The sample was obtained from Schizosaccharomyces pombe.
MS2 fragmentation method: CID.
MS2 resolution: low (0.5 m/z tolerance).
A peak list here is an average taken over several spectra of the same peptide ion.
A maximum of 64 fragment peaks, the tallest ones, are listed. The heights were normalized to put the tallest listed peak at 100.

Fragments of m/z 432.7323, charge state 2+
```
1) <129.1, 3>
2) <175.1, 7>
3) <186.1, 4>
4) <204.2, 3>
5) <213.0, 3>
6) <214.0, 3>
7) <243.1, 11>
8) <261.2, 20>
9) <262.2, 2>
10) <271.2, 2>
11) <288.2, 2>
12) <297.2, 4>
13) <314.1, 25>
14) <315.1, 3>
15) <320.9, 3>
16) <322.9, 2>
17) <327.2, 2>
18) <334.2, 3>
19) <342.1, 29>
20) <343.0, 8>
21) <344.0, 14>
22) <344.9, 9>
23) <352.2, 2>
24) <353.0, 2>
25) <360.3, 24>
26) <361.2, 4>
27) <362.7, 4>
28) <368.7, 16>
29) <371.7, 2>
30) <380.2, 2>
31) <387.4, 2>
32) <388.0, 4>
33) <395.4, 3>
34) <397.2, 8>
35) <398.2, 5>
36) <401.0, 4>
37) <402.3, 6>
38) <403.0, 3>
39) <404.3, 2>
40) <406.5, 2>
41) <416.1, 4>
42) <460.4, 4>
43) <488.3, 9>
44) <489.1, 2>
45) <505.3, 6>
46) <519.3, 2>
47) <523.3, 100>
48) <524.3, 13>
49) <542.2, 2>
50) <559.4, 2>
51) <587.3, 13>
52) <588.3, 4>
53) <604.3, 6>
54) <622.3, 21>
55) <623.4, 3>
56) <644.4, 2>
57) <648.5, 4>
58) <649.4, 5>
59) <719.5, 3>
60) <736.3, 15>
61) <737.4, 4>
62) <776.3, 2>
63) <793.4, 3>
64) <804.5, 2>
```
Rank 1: AGNVYVGGK [very high]
PTMs: none; Explained intensity: 67%; Source protein: Sulfate adenylyltransferase (sua1, P78937); Position in protein: 147-155
Ions assigned: 186.1 (y2-H2O), 204.2 (y2), 243.1 (b3), 261.2 (y3), 314.1 (a4), 342.1 (b4), 360.3 (y4), 361.2 (y4 iso1), 368.7 (y7^2), 397.2 (y8^2), 488.3 (b5-NH3), 489.1 (b5-NH3 iso1), 523.3 (y5), 524.3 (y5 iso1), 587.3 (b6-NH3), 588.3 (b6-NH3 iso1), 622.3 (y6), 623.4 (y6 iso1), 736.3 (y7), 737.4 (y7 iso1), 793.4 (y8)